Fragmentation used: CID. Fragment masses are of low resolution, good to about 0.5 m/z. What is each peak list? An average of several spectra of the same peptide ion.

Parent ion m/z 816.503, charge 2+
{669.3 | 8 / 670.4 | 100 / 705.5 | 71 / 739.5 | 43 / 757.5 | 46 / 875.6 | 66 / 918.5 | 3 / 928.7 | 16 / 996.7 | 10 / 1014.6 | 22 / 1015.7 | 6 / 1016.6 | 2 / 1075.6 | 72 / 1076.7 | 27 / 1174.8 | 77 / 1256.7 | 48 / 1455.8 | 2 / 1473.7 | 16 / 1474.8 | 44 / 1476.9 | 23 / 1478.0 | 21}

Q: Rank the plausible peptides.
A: (tmt)-LDVLSGLSEIK(tmt)
ID confidence: high

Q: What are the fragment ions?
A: 670.4 b4, 705.5 y4, 739.5 b5-18, 757.5 b5, 875.6 y6, 996.7 b8-18, 1014.6 b8, 1015.7 b8 isotope, 1075.6 y8, 1076.7 y8 isotope, 1174.8 y9, 1256.7 b10

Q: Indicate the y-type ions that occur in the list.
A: y4, y6, y8 and y9.